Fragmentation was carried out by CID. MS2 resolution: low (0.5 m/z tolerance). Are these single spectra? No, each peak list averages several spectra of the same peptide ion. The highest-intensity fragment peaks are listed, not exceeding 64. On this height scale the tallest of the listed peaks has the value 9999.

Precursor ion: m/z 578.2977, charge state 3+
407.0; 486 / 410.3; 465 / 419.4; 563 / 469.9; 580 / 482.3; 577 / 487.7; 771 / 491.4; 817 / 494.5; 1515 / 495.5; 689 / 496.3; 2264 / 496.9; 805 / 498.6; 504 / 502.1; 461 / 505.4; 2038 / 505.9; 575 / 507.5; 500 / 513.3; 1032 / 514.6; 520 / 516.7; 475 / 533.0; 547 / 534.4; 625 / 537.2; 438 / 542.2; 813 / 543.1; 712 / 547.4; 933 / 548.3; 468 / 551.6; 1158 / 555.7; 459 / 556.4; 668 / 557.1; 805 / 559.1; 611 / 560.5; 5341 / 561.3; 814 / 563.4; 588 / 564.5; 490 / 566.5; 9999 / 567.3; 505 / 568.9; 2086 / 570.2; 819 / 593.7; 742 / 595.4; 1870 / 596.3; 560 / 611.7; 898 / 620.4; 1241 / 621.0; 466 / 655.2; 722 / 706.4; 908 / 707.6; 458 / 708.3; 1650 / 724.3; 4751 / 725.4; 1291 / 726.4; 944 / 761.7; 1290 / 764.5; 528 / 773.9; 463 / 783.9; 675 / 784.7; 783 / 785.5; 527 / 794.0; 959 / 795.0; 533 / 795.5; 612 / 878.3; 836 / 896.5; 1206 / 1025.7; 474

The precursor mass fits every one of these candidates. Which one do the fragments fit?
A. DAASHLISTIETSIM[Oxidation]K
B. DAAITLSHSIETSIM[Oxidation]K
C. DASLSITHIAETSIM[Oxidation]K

Which one? A, DAASHLISTIETSIM[Oxidation]K. Matches (b and y ions) = 17 for A, 11 for B and 11 for C.

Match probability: 99%
Explained peaks: 469.9: y8++; 482.3: b5; 494.5: y4; 496.3: b10-H2O++; 505.4: b10++; 513.3: y9++; 570.2: y10++ or b11++; 595.4: y5 or b6; 620.4: b12++; 706.4: y6-H2O; 707.6: y6-H2O M+1; 708.3: b7; 724.3: y6; 725.4: y6 M+1; 794.0: b15++; 795.5: b8; 896.5: b9; 1025.7: y9